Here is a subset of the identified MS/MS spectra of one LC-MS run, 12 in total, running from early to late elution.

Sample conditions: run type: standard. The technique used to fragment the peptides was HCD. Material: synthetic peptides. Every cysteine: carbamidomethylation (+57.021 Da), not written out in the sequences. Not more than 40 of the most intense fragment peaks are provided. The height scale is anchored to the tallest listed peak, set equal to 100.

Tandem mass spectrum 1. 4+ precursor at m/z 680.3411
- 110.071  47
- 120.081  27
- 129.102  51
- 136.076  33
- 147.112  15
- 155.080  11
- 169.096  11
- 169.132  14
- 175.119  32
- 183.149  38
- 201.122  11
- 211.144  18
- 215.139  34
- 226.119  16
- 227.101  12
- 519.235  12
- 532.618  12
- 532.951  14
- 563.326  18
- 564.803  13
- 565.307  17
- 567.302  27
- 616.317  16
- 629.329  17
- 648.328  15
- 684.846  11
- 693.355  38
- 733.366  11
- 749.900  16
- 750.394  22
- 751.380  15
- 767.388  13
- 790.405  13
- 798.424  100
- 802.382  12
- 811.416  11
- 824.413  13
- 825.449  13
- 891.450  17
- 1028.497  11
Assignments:
- 175.119: y1 +R
- 564.803: y10^2+
- 629.329: y11^2+ +E
- 693.355: y12^2+ +Q
- 749.900: y13^2+ +L
- 798.424: y14^2+ +P
- 532.618: y14^3+
- 891.450: y16^2+ +GE
- 567.302: b6
- 751.380: b8 +PS
- 684.846: y12-17^2+
- 733.366: b8-18
- 169.096: int. AP
- 183.149: int. PL-28
- 211.144: int. PL
- 227.101: int. EP
- 110.071: imm(H)
- 120.081: imm(F)
- 532.951: y14^3+ 13C
- 565.307: y10^2+ 13C
First choice: MPVAPAPSADGEPLQEQGGGLFHRTR (strong)
Error: +0.3 ppm

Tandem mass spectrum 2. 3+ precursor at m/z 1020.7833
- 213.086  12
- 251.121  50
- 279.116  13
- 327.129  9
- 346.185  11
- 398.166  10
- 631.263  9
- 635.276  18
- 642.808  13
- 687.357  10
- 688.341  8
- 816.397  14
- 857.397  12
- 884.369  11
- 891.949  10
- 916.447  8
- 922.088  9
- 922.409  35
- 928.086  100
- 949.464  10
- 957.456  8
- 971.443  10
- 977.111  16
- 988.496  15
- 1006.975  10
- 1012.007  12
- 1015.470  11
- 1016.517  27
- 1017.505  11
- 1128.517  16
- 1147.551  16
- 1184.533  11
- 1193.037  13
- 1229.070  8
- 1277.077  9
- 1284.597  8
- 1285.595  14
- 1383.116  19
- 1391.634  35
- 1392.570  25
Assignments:
- 346.185: y3 +GNR
- 687.357: y6 +NIN
- 816.397: y7 +E
- 1016.517: y9 +TV
- 1147.551: y10 +M
- 1284.597: y11 +H
- 642.808: y11^2+
- 891.949: y15^2+
- 949.464: y16^2+ +D
- 1006.975: y17^2+ +D
- 1128.517: y19^2+ +NE
- 1193.037: y20^2+ +E
- 1285.595: y22^2+ +NA
- 1391.634: y24^2+ +PD
- 928.086: y24^3+
- 977.111: y25^3+ +F
- 279.116: b2 +MF
- 1184.533: y20-17^2+
- 1277.077: y22-17^2+
- 1383.116: y24-17^2+
- 251.121: a2
- 213.086: int. PD
- 327.129: int. PDN
- 398.166: int. PDNA
First choice: MFPDNAENEDDKQIEHMTVENINGNR (very strong)
Error: -2.2 ppm

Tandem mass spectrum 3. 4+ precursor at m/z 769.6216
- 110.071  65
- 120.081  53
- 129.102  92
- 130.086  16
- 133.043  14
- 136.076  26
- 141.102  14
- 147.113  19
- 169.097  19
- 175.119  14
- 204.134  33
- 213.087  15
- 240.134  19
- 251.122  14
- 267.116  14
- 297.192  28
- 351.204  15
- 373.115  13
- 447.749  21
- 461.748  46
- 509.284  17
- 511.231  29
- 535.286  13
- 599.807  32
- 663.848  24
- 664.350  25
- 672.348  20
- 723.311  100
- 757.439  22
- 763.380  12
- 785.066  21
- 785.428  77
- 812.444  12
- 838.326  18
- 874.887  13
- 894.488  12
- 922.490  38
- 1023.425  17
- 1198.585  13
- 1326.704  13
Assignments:
- 147.113: y1 +K
- 204.134: y2 +G
- 351.204: y3 +F
- 511.231: y4 +C
- 723.311: y6 +PD
- 1023.425: y9 +GQD
- 785.066: b20^3+
- 129.102: y1-18
- 130.086: y1-17
- 509.284: b4-17
- 672.348: b5-17
- 785.428: b6-17
- 922.490: b7-17
- 461.748: b7-17^2+
- 535.286: b8-17^2+
- 1198.585: b9-17
- 599.807: b9-17^2+
- 1326.704: b10-17
- 663.848: b10-17^2+
- 141.102: int. PA-28
- 169.097: int. PA
- 213.087: int. DP
- 297.192: int. KPA
- 373.115: int. PDC
- 110.071: imm(H)
- 120.081: imm(F)
- 133.043: imm(C(cam))
- 136.076: imm(Y)
- 664.350: b10-17^2+ 13C
First choice: QLQRYLHFEKPAKPANMGQDPDCFGK (strong)
Error: -9.2 ppm

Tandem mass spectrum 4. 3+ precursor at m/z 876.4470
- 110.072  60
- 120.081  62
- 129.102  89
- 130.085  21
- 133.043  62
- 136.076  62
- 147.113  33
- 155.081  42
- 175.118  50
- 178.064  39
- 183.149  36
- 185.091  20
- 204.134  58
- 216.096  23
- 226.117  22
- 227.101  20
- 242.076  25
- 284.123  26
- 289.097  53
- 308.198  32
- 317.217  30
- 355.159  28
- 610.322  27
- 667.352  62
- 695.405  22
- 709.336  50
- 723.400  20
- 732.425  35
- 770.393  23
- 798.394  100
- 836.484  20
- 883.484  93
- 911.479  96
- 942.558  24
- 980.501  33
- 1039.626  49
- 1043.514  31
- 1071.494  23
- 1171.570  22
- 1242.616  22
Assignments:
- 147.113: y1 +K
- 204.134: y2 +G
- 317.217: y3 +I
- 732.425: y7
- 942.558: y9 +PI
- 1039.626: y10 +P
- 667.352: b7
- 798.394: b8 +M
- 911.479: b9 +I
- 1071.494: b10 +C
- 129.102: y1-18
- 130.085: y1-17
- 770.393: y16-17^2+
- 883.484: a9
- 1043.514: a10
- 226.117: int. AGP
- 308.198: int. PPI
- 610.322: int. PPITNS
- 133.043: imm(C(cam))
First choice: GAGPRVEMICQASSGSPPITNSLIGK (strong)
Error: -0.6 ppm

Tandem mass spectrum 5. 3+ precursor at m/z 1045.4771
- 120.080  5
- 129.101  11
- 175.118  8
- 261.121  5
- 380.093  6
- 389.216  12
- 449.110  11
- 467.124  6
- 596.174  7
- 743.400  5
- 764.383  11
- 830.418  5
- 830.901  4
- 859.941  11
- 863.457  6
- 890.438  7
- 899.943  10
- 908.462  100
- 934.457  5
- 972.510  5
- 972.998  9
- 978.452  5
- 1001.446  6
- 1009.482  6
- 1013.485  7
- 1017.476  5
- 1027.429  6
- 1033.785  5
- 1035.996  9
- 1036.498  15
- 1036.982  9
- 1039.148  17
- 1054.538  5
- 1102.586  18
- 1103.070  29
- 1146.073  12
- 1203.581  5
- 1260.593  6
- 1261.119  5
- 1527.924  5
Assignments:
- 175.118: y1 +R
- 743.400: y6
- 859.941: y14^2+
- 908.462: y15^2+ +P
- 972.510: y16^2+ +K
- 1102.586: y18^2+ +PY
- 1146.073: y19^2+ +S
- 1203.581: y20^2+ +D
- 899.943: y15-17^2+
- 261.121: int. PY
- 389.216: int. PYK
- 120.080: imm(F)
First choice: CYGSFNDSPYKPPVTRCNFTPQETLR (strong)
Error: -9.3 ppm

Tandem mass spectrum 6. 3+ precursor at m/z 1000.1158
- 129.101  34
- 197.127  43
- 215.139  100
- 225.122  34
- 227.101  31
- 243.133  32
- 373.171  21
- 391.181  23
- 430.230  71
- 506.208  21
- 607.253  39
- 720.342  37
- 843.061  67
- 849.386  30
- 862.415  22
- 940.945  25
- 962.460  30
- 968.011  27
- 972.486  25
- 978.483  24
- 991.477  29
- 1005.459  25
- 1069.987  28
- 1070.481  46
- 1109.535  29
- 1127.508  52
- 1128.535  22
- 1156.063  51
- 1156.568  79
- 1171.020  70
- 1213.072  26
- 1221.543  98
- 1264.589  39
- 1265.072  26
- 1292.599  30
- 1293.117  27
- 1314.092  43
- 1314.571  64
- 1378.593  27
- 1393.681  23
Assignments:
- 391.181: y3 +EDK
- 506.208: y4 +D
- 607.253: y5 +T
- 720.342: y6 +I
- 849.386: y7 +E
- 962.460: y8 +L
- 1109.535: y9 +F
- 940.945: y16^2+
- 1005.459: y17^2+ +E
- 1069.987: y18^2+ +E
- 1127.508: y19^2+ +D
- 1171.020: y20^2+ +S
- 1221.543: y21^2+ +T
- 1314.092: y23^2+ +GQ
- 1378.593: y24^2+ +E
- 243.133: b2 +EL
- 129.101: y1-18
- 373.171: y3-18
- 225.122: b2-18
- 215.139: a2
- 1070.481: y18^2+ 13C
First choice: ELEGQTSDEEGSRLENDFLEITDEDK (very strong)
Error: +1.5 ppm

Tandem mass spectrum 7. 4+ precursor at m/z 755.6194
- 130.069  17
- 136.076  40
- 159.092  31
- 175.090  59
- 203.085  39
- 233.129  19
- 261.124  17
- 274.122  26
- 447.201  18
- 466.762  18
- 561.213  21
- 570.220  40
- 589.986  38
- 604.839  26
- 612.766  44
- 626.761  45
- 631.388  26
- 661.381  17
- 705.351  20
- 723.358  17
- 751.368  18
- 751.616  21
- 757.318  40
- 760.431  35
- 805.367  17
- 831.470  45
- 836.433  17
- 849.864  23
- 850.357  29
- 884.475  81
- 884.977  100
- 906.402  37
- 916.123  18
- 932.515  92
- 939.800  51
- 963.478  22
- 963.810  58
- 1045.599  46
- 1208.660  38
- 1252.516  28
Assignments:
- 631.388: y5
- 760.431: y6 +E
- 831.470: y7 +A
- 932.515: y8 +T
- 466.762: y8^2+
- 1045.599: y9 +L
- 1208.660: y10 +Y
- 604.839: y10^2+
- 661.381: y11^2+ +L
- 884.475: y14^2+ +PYW
- 589.986: y14^3+
- 916.123: y23^3+
- 939.800: y24^3+ +A
- 963.478: y25^3+ +A
- 203.085: b2 +MA
- 274.122: b3 +A
- 570.220: b11^2+
- 1252.516: b12 +L
- 626.761: b12^2+
- 849.864: b15^2+ +PYW
- 906.402: b16^2+ +L
- 561.213: b11-18^2+
- 175.090: a2
- 751.368: p-17^4+
- 233.129: int. PY-28
- 261.124: int. PY
- 447.201: int. PYW
- 836.433: int. PYWLYL
- 136.076: imm(Y)
- 159.092: imm(W)
- 751.616: p-17^4+ 13C
- 884.977: y14^2+ 13C
- 963.810: y25^3+ 13C
First choice: MAAAEHCHSSGLPYWLYLTAETLKNR (strong)
Error: +0.2 ppm

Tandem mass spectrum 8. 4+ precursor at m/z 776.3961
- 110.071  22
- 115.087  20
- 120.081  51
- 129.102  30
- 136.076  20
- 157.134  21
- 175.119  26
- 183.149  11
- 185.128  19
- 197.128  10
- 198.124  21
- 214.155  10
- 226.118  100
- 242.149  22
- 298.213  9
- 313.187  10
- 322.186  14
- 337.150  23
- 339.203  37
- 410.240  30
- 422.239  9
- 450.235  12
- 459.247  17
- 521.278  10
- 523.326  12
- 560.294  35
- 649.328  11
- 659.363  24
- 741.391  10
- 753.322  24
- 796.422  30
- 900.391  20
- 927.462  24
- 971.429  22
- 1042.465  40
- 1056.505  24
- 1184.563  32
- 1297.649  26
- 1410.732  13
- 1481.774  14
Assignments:
- 175.119: y1 +R
- 322.186: y2 +F
- 459.247: y3 +H
- 560.294: y4 +T
- 659.363: y5 +V
- 796.422: y6 +H
- 927.462: y7 +M
- 1056.505: y8 +E
- 1184.563: y9 +Q
- 1297.649: y10 +L
- 649.328: y10^2+
- 1410.732: y11 +L
- 1481.774: y12 +A
- 741.391: y12^2+
- 753.322: b6
- 900.391: b7 +F
- 971.429: b8 +A
- 1042.465: b9 +A
- 198.124: b2-18
- 157.134: int. AI-28
- 185.128: int. AI
- 214.155: int. IQ-28
- 226.118: int. QP
- 242.149: int. IQ
- 298.213: int. IAL
- 313.187: int. AIQ
- 339.203: int. IQP
- 410.240: int. AIQP
- 523.326: int. PQIAL
- 110.071: imm(H)
- 120.081: imm(F)
- 136.076: imm(Y)
First choice: KSYCVDFAAIQPQIALLQEMHVTHFR (very strong)
Error: -0.8 ppm

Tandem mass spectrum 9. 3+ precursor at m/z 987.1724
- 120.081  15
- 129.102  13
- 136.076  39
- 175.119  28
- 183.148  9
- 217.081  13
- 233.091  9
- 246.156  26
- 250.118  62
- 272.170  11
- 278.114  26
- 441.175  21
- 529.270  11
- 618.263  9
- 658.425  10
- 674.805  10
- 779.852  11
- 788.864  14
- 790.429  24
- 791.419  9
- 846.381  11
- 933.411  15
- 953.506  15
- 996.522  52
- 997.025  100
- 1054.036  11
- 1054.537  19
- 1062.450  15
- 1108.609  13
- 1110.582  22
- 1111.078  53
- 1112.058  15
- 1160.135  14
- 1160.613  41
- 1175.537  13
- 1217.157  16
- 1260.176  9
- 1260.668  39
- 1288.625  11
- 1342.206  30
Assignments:
- 175.119: y1 +R
- 246.156: y2 +A
- 658.425: y6
- 1108.609: y10
- 790.429: y14^2+
- 996.522: y18^2+
- 1054.036: y19^2+ +D
- 1110.582: y20^2+ +L
- 1260.176: y23^2+ +SLV
- 278.114: b2 +NY
- 441.175: b3 +Y
- 250.118: a2
- 217.081: int. ES
- 136.076: imm(Y)
- 997.025: y18^2+ 13C
- 1054.537: y19^2+ 13C
- 1111.078: y20^2+ 13C
First choice: NYYSLVLDSPLDRESVSAYELVVTAR (strong)
Error: -0.7 ppm

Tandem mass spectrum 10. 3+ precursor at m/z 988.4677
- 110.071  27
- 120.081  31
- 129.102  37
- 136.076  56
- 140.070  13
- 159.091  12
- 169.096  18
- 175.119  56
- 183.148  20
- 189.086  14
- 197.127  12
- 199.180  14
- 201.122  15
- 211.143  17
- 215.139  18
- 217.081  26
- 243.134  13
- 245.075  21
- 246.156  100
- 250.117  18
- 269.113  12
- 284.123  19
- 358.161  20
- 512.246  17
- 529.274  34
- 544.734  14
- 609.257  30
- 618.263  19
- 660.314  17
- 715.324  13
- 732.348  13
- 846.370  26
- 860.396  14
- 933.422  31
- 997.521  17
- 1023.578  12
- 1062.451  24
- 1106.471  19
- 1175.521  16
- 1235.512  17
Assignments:
- 175.119: y1 +R
- 246.156: y2 +A
- 529.274: y5 +PAD
- 660.314: y6 +M
- 846.370: y8 +GE
- 933.422: y9 +S
- 1062.451: y10 +E
- 1175.521: y11 +I
- 732.348: b6
- 860.396: b7 +Q
- 1106.471: b9 +MD
- 1235.512: b10 +E
- 618.263: b10^2+
- 512.246: y5-17
- 715.324: b6-17
- 358.161: b6-17^2+
- 544.734: b9-18^2+
- 609.257: b10-18^2+
- 169.096: int. PA
- 189.086: int. ES-28
- 215.139: int. EL-28
- 217.081: int. ES
- 243.134: int. EL
- 245.075: int. DE
- 284.123: int. PAD
First choice: QMTRSQQMDELLDVLIESGEMPADAR (strong)
Error: -0.7 ppm

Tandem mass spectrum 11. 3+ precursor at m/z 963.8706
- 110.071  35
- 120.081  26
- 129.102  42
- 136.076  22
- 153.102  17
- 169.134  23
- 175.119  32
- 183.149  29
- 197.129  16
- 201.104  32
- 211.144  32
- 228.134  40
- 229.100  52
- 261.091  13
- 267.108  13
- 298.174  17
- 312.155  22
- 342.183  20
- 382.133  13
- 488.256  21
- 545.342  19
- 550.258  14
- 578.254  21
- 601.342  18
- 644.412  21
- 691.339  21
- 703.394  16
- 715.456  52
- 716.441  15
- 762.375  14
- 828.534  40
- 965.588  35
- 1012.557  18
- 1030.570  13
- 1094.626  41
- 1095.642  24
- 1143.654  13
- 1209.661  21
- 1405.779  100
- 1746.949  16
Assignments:
- 175.119: y1 +R
- 545.342: y5
- 644.412: y6 +V
- 715.456: y7 +A
- 828.534: y8 +L
- 965.588: y9 +H
- 1094.626: y10 +E
- 1209.661: y11 +D
- 1405.779: y13 +PV
- 703.394: y13^2+
- 1746.949: y16 +PMI
- 488.256: b4
- 601.342: b5 +I
- 1030.570: b9
- 1143.654: b10 +L
- 1012.557: b9-18
- 169.134: int. PV-28
- 183.149: int. LP-28
- 197.129: int. PV
- 201.104: int. PM-28
- 211.144: int. LP
- 228.134: int. IN
- 229.100: int. PM
- 261.091: int. ME
- 267.108: int. EH
- 312.155: int. PVD
- 342.183: int. LPM
- 691.339: int. PVDEHL
- 110.071: imm(H)
First choice: KMEVINLTTLPMIPVDEHLAVSLVAR (very strong)
Error: +1.1 ppm

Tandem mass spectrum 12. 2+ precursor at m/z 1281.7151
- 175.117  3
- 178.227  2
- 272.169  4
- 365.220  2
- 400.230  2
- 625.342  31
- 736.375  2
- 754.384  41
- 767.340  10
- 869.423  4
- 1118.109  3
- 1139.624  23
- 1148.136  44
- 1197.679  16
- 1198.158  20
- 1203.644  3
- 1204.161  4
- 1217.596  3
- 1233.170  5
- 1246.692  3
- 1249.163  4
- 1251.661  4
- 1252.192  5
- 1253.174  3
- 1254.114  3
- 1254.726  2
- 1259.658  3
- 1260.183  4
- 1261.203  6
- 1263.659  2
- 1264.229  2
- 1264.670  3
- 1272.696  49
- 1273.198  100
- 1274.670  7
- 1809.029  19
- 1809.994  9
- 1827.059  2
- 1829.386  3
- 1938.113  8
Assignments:
- 175.117: y1 +R
- 272.169: y2 +P
- 400.230: y4 +GA
- 625.342: y6 +PQ
- 754.384: y7 +E
- 869.423: y8 +D
- 1148.136: y23^2+
- 1197.679: y24^2+ +V
- 365.220: b4
- 1254.726: b14
- 1809.029: b19
- 1938.113: b20 +E
- 736.375: y7-18
- 1139.624: y23-17^2+
- 1272.696: p-18^2+
- 1273.198: p-17^2+
First choice: APVPPGPAAALLQALGLRDEPQGAPR (strong)
Error: +3.1 ppm